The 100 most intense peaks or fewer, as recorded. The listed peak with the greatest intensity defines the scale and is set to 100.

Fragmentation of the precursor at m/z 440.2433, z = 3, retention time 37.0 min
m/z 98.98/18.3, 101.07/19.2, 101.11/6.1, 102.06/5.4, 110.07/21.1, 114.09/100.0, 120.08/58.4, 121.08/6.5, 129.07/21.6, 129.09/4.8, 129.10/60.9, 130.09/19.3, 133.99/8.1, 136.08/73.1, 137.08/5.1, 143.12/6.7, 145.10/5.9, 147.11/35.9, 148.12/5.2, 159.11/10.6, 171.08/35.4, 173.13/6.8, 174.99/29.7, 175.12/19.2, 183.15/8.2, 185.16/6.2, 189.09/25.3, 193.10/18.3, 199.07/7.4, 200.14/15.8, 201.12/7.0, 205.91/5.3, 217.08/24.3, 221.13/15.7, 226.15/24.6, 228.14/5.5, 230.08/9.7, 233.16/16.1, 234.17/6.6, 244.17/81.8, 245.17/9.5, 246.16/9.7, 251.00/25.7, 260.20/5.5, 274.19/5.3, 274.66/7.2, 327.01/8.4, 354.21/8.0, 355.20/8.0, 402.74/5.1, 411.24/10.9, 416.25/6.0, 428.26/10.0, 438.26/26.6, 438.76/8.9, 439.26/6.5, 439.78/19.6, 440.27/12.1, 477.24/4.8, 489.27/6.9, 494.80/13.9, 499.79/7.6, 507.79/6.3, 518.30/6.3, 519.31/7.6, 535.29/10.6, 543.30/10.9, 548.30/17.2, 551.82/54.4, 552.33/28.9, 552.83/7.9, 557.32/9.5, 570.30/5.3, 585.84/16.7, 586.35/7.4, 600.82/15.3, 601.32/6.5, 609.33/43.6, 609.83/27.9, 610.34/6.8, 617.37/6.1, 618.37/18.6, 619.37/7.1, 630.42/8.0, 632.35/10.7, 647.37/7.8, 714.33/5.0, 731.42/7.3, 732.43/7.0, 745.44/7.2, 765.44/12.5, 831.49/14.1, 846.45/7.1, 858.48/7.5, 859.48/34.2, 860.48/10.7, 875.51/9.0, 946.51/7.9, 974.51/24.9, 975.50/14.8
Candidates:
1. TDNIARIYQPK [99%]
Molecular formula: C58H95N17O18
Monoisotopic mass: 1317.7041 Da
Precursor mass error: +3.0 ppm
Share of listed intensity explained: 43%
Cleavages seen: 8 of 10
Source protein: Protein FAM98B (Fam98b, Q80VD1)
Residues: 246-256
Species: Mus musculus
Measured neutral mass: 1317.708 Da
Ions assigned: Imm-Q (101.07), Imm-K (101.11), y1-H2O (129.10), y1-NH3 (130.09), Imm-Y (136.08), Imm-Y M+1 (137.08), y1 (147.11), y1 M+1 (148.12), a2 (189.09), b2-H2O (199.07), b2 (217.08), y2-H2O (226.15), y2 (244.17), y2 M+1 (245.17), y3-H2O (354.21), y3-NH3 (355.20), y6++ (402.74), y7++ (438.26), y7++ M+1 (438.76), y7++ M+2 (439.26), y8++ (494.80), y4 (535.29), y9++ (551.82), y9++ M+1 (552.33), y9++ M+2 (552.83), y10-NH3++ (600.82), y10-NH3++ M+1 (601.32), y10++ (609.33), y10++ M+1 (609.83), y10++ M+2 (610.34), y7-NH3 (858.48), y7 (875.51)

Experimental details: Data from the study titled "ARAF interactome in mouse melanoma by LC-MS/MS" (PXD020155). The analysed material came from Mus musculus. Conditions of this sample: strain: NRAS-mutated mouse melanoma cells; material: cultured melanoma cells; medium: HAM F-12 with 10% fetal bovine serum; extract: anti-ARAF immunoprecipitation, on-bead tryptic digest. Proteolysis: trypsin. Precursors were fragmented using HCD; instrument: Q Exactive HF-X.